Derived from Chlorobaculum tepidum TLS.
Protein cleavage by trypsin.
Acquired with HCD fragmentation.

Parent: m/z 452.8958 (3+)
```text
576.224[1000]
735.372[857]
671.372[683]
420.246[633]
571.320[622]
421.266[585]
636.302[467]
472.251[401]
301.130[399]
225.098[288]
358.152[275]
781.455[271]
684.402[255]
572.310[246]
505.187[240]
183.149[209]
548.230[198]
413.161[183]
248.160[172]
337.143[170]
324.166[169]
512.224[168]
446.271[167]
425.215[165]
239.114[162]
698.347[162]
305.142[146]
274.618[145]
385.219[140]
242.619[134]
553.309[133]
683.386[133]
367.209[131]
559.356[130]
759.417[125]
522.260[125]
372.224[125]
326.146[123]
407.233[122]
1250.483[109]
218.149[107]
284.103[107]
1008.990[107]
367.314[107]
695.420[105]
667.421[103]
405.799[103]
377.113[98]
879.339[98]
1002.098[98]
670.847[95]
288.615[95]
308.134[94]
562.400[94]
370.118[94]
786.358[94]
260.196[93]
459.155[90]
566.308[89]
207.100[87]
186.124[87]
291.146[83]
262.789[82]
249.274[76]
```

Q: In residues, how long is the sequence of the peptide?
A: 12 amino acid residues.

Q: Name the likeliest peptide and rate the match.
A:
1) YHGM[Oxidation]APLVSHTK (99%)

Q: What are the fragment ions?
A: 248.160 -> y2, 385.219 -> y3, 472.251 -> y4, 571.320 -> y5, 684.402 -> y6, 781.455 -> y7, 301.130 -> b2, 358.152 -> b3, 505.187 -> b4, 576.224 -> b5, 288.615 -> b5^2, 337.143 -> b6^2, 786.358 -> b7, 367.209 -> y3-H2O, 553.309 -> y5-H2O, 512.224 -> b5-CH4SO, 548.230 -> a5, 308.134 -> int SHT-H2O, 324.166 -> int VSH, 326.146 -> int SHT, 413.161 -> int HGM[Oxidation]A, 425.215 -> int VSHT
Probably co-isolated: AVVNDM[Oxidation]IK/2 at m/z 453.24, with 260.196 -> y2, 407.233 -> y3, 522.260 -> y4, 636.302 -> y5, 735.372 -> y6